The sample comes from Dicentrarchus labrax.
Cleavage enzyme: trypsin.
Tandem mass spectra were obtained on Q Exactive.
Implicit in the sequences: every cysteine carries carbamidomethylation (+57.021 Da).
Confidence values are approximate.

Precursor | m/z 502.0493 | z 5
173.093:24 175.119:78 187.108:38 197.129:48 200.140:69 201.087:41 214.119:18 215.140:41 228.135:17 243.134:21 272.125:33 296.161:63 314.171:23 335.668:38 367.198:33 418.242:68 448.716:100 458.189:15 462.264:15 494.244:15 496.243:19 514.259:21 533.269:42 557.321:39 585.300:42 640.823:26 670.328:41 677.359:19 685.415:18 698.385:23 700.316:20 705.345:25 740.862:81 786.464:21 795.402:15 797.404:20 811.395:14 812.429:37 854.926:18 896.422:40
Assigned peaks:
175.119,y1 +R
418.242,y3 +KD
533.269,y4 +D
670.328,y5 +H
335.668,y5++
896.422,y7 +PE
448.716,y7++
640.823,y10++ +LRD
705.345,y11++ +E
740.862,y12++ +A
494.244,y12+++
797.404,y13++ +L
243.134,b2 +EI
314.171,b3 +A
700.316,b7
296.161,b3-H2O
367.198,b4-H2O
496.243,b5-H2O
215.140,a2
173.093,internal-AE-CO
200.140,internal-NL-CO
201.087,internal-AE
214.119,internal-VN
228.135,internal-NL
272.125,internal-AAE
Suggested sequence: EIAAEADVNLAELRDPEHDKDR
Estimated confidence: very high
Theoretical neutral mass: 2505.2096 Da; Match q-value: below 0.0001; Protein match: Cytochrome b-c1 complex subunit Rieske, mitochondrial (uqcrfs1, A0A8C4HR65); Protein positions: 182-203; Taxon: Dicentrarchus labrax; Neutral mass: 2505.210 Da; Order taken from the database: E1-I2, A4-D7, V8-N9, L13-D15, P16-E17, K20-D21